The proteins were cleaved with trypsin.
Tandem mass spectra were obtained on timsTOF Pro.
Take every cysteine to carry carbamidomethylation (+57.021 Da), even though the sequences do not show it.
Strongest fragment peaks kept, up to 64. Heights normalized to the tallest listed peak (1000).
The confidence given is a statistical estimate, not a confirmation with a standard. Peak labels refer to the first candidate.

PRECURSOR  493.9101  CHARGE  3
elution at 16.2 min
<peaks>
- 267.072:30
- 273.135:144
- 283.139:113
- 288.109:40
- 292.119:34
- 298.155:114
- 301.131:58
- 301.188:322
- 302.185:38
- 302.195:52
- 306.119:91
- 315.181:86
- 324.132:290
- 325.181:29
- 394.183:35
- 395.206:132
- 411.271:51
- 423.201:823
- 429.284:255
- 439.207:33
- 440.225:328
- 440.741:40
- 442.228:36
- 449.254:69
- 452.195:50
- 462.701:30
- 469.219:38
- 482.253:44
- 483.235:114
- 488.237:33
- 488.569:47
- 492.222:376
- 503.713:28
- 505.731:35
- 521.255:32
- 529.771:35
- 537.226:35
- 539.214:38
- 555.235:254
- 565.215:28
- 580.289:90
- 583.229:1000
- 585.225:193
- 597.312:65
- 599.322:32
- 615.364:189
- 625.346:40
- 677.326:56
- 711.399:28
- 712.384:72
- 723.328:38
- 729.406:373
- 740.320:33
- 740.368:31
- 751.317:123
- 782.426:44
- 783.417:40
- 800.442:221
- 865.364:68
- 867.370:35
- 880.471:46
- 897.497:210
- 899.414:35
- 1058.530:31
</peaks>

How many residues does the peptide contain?
It contains 13 residues.

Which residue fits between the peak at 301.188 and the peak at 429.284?
Observed 128.096, residue mass 128.095, matched to lysine (K).

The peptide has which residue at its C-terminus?
Lysine, symbol K.

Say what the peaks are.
[(273.14, "internal-NW-CO"), (283.14, "internal-PAN"), (292.12, "b5²⁺"), (301.13, "internal-NW"), (301.19, "y3"), (306.12, "b3-H2O"), (315.18, "internal-WK"), (324.13, "b3"), (395.21, "a4"), (411.27, "y4-H2O"), (423.20, "b4"), (429.28, "y4"), (440.74, "y8-NH3²⁺"), (449.25, "y8²⁺"), (469.22, "internal-PANW"), (488.24, "precursor-NH3³⁺"), (488.57, "precursor-NH3³⁺ M+1"), (555.24, "a5"), (565.22, "b5-H2O"), (583.23, "b5"), (597.31, "internal-PANWK"), (615.36, "y5"), (712.38, "y6-NH3"), (723.33, "a7"), (729.41, "y6"), (740.37, "precursor²⁺"), (751.32, "b7"), (783.42, "y7-NH3"), (800.44, "y7"), (865.36, "b8"), (880.47, "y8-NH3"), (897.50, "y8")]

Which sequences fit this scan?
HGEVCPANWKPGK, probability 99%

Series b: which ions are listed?
b3, b4, b5, b7 and b8.